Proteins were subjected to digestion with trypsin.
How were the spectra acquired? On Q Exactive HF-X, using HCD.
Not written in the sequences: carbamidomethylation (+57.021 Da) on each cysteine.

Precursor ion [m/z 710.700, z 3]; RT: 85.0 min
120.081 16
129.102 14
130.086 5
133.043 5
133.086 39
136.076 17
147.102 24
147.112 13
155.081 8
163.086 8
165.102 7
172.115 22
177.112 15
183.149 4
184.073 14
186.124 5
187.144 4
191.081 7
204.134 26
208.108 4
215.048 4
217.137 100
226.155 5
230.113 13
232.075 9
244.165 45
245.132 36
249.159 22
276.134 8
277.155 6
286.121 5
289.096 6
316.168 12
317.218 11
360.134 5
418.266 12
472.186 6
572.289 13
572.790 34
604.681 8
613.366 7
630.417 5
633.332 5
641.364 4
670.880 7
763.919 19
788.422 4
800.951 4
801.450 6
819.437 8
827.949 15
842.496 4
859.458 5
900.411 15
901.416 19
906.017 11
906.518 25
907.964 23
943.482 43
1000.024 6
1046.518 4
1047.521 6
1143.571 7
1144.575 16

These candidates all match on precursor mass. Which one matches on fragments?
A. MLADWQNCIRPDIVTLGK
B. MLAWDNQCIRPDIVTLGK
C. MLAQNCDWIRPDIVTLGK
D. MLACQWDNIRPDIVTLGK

Candidate D. The number of matched b and y ions is 11 for A, 11 for B, 11 for C and 15 for D.

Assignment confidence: secure
Identified fragments: 147.112 y1 +K; 204.134 y2 +G; 317.218 y3 +L; 418.266 y4 +T; 630.417 y6 +IV; 842.496 y8 +PD; 613.366 y11++ +NIR; 670.880 y12++ +D; 763.919 y13++ +W; 827.949 y14++ +Q; 907.964 y15++ +C; 943.482 y16++ +A; 1000.024 y17++ +L; 245.132 b2 +ML; 316.168 b3 +A; 129.102 y1-H2O; 130.086 y1-NH3; 186.124 y2-H2O; 819.437 y14-NH3++; 217.137 a2; 360.134 internal ACQ; 133.043 imm. C(cam)